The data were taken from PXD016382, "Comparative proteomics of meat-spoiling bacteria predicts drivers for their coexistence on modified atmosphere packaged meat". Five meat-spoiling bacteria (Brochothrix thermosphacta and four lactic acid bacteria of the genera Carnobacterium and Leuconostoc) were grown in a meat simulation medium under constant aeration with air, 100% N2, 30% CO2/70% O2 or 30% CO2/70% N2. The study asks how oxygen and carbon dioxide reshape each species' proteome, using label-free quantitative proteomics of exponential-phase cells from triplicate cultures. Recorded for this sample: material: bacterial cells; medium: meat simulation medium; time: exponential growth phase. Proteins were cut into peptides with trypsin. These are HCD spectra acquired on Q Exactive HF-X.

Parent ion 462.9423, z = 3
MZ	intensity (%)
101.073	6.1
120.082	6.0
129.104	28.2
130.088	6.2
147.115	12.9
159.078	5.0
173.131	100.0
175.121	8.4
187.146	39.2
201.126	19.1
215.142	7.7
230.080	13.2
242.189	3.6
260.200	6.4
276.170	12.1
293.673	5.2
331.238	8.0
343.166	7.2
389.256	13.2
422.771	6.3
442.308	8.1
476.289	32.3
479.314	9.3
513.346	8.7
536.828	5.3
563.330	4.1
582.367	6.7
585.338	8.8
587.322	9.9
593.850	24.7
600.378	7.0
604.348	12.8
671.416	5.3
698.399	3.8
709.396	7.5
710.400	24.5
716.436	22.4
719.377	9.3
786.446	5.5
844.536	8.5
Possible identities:
1. SLNDLKGQTVALK (prob. 0.99)
Chemical formula: C60H107N17O20
Theoretical neutral mass: 1385.7878 Da
Mass error: +12.4 ppm
Backbone bonds with an ion: 8 of 12
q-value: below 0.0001
Protein match: ABC transporter substrate-binding protein/permease (KII88_01910, A0AB35FXG3)
Organism: Leuconostoc gelidum
Stretches of unproven order: S1-L2, G7-V10
Peak labels:
101.073 Imm-Q
129.104 y1-H2O
130.088 y1-NH3
147.115 y1
173.131 a2
201.126 b2
230.080 int(ND)
242.189 y2-H2O
260.200 y2
331.238 y3
343.166 int(LND)
422.771 y8²⁺
479.314 y9²⁺
513.346 y5-H2O
536.828 y10²⁺
585.338 y11-NH3²⁺
593.850 y11²⁺
716.436 y7
844.536 y8
Likely co-fragmented peptide: KSIIASADQSLTR [z=3] - y1 175.121, y2 276.170, y3 389.256, b4 442.308, y4 476.289, b6 600.378, y5 604.348, b7 671.416, y6 719.377, b8 786.446